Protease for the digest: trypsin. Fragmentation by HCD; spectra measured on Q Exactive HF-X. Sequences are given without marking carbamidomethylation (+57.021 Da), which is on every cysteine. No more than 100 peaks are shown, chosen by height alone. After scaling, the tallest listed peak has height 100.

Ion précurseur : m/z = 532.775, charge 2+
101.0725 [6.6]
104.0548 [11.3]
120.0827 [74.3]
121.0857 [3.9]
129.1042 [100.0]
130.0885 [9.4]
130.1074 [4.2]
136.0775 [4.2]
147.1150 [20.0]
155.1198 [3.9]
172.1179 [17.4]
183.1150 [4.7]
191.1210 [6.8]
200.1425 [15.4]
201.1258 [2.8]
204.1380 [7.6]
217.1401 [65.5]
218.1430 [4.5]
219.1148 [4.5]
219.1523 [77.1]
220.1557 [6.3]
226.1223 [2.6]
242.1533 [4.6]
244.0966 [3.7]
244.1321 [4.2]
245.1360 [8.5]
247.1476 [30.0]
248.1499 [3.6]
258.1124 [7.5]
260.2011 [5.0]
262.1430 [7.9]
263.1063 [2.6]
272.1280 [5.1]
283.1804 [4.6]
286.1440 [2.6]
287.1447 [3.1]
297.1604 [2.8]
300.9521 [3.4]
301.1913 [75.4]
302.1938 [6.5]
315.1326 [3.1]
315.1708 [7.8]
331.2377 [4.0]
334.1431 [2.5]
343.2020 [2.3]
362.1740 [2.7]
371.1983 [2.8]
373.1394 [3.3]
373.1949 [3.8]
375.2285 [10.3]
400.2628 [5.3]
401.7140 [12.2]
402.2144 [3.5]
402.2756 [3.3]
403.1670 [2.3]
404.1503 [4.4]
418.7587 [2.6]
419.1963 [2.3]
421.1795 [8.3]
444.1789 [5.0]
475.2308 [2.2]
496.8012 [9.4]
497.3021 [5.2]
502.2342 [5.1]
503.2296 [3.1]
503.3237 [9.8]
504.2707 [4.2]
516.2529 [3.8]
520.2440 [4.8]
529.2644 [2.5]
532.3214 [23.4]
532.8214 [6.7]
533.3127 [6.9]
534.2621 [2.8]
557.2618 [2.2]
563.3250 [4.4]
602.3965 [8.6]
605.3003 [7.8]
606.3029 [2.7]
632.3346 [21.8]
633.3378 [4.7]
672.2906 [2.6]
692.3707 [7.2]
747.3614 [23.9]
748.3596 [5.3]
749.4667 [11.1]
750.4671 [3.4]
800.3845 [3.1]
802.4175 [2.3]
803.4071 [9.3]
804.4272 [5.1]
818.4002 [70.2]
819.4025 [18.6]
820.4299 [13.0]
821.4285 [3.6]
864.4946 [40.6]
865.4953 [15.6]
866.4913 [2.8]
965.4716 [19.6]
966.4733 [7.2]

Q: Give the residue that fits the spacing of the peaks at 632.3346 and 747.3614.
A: Here the gap is 115.0268, a match for aspartate (D) with its residue mass of 115.0269.

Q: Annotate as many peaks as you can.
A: 147.1150 = y1; 262.1430 = y2; 375.2285 = y3; 504.2707 = y4; 632.3346 = y6; 747.3614 = y7; 818.4002 = y8; 965.4716 = y9; 247.1476 = b2; 803.4071 = b8; 129.1042 = y1-H2O; 130.0885 = y1-NH3; 244.1321 = y2-H2O; 800.3845 = y8-H2O; 219.1523 = a2; 244.0966 = internal ADG; 258.1124 = internal GAE; 315.1326 = internal ADGA; 334.1431 = internal FAD; 371.1983 = internal GAEL; 373.1394 = internal DGAE; 120.0827 = imm F; 121.0857 = imm F isotope; 130.1074 = y1-H2O isotope; 220.1557 = a2 isotope; 248.1499 = b2 isotope; 633.3378 = y6 isotope; 748.3596 = y7 isotope; 819.4025 = y8 isotope; 966.4733 = y9 isotope

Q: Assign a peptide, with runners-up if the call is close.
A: {"VFADGAELDK": "very strong, 99%"}
Likely also present: AKDFVTAAIK [z=2] - 200.1425 = b2; 260.2011 = y2; 315.1708 = b3; 331.2377 = y3; 402.2756 = y4; 503.3237 = y5; 602.3965 = y6; 749.4667 = y7; 864.4946 = y8